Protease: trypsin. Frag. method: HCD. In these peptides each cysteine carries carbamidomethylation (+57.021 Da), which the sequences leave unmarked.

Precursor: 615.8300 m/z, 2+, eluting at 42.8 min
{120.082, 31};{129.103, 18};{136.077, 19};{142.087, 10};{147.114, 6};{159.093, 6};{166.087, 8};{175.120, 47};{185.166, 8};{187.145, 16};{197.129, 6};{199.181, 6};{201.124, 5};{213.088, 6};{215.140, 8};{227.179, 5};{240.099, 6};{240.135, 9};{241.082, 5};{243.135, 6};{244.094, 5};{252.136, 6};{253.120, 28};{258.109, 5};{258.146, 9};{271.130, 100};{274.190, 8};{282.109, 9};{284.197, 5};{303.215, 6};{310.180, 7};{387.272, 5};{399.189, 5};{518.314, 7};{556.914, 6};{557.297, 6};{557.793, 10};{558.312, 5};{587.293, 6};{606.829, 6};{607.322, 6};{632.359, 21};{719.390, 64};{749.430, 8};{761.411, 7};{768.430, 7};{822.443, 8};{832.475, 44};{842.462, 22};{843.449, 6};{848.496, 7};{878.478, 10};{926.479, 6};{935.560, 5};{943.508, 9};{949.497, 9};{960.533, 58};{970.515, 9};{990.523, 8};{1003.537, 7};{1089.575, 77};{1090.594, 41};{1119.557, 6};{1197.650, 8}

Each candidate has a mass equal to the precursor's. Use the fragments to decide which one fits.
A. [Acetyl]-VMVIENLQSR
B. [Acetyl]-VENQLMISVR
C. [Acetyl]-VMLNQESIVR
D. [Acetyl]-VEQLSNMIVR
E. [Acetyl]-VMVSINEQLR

Select D ([Acetyl]-VEQLSNMIVR).

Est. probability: 0.99
Assigned peaks:
y1 +R	175.120
y2 +V	274.190
y3 +I	387.272
y4 +M	518.314
y5 +N	632.359
y6 +S	719.390
y7 +L	832.475
y8 +Q	960.533
y9 +E	1089.575
b1 +[Acetyl]-V	142.087
b2 +E	271.130
b3 +Q	399.189
y8-NH3	943.508
b2-H2O	253.120
a2	243.135
precursor-H2O++	606.829
precursor-NH3++	607.322
internal LS	201.124
internal EQ-H2O	240.099
internal EQ	258.109